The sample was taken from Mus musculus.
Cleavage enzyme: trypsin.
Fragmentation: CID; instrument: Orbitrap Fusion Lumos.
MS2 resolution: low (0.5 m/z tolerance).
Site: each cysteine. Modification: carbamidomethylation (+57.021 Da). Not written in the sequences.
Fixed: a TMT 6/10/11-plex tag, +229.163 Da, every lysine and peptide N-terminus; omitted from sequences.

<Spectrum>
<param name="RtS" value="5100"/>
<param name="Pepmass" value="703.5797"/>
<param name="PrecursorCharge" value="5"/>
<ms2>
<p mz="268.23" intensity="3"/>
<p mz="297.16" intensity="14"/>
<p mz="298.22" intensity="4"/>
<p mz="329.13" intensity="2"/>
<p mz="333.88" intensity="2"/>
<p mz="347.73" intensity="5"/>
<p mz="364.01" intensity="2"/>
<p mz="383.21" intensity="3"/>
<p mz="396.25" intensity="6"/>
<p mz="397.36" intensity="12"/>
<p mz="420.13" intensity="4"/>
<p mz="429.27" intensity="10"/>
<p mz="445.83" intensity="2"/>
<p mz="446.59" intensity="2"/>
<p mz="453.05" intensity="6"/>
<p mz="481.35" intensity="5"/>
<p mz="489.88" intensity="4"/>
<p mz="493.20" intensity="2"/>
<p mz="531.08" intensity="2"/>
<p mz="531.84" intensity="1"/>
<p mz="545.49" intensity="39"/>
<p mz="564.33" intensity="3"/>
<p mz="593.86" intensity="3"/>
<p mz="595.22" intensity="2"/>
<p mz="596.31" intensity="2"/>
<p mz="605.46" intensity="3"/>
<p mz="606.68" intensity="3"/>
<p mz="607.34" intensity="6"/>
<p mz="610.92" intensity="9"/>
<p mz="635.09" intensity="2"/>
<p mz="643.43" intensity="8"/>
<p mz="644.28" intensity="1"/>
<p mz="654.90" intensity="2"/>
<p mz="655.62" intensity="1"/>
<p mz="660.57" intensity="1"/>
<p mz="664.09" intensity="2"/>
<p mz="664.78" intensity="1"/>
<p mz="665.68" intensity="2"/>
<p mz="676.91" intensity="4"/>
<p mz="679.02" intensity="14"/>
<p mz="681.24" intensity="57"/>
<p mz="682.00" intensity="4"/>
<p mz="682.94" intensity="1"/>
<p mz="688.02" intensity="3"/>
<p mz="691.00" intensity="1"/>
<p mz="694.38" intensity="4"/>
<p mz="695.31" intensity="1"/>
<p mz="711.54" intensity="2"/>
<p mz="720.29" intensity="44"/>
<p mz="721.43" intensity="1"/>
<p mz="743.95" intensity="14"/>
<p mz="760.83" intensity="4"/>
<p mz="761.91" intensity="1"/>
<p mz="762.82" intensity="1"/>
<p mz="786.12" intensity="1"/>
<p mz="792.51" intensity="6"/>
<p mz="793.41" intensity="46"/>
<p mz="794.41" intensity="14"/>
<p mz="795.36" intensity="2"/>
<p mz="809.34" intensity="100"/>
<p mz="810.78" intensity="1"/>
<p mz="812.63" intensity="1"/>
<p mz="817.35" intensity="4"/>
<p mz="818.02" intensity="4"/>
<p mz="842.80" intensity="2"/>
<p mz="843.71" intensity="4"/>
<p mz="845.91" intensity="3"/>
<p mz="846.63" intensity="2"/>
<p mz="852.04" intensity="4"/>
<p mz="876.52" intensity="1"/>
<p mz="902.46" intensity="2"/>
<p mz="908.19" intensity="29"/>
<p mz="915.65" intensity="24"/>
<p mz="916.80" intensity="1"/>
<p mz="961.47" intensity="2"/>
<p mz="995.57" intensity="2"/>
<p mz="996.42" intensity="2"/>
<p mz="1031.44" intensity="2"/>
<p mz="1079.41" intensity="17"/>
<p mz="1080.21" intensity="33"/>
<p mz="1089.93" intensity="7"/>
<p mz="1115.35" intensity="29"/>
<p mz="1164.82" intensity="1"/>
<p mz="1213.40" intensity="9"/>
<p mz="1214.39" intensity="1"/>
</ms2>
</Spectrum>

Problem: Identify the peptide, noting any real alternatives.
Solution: HLDVVPAQPVAPACPVLVLVGQHDSPEFHR (99%)

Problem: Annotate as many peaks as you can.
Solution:
| m/z | ion |
|---|---|
| 809.34 | y22^3 |
| 793.41 | b5 |
| 720.29 | y19^3 |
| 545.49 | b8^2 |
| 908.19 | y25^3 |
| 1115.35 | y20^2 |
| 915.65 | y16^2 |
| 1079.41 | y19^2 |
| 743.95 | y20^3 |
| 794.41 | b5 iso1 |
| 679.02 | b11^2 |
| 397.36 | b5^2 |
| 1213.40 | y22^2 |
| 610.92 | y16^3 |
| 643.43 | b10^2 |
| 347.73 | b4^2 |
| 481.35 | b7^2 |
| 694.38 | b4 |
| 593.86 | b9^2 |
| 595.22 | b3 |
| 654.90 | y11^2 |
| 995.57 | y17^2 |
| 711.54 | y12^2 |
| 695.31 | b4 iso1 |

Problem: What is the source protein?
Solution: Kynurenine formamidase (Afmid, Q8K4H1), residues 224 to 253.

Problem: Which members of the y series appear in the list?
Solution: y11, y12, y16, y17, y19, y20, y22 and y25.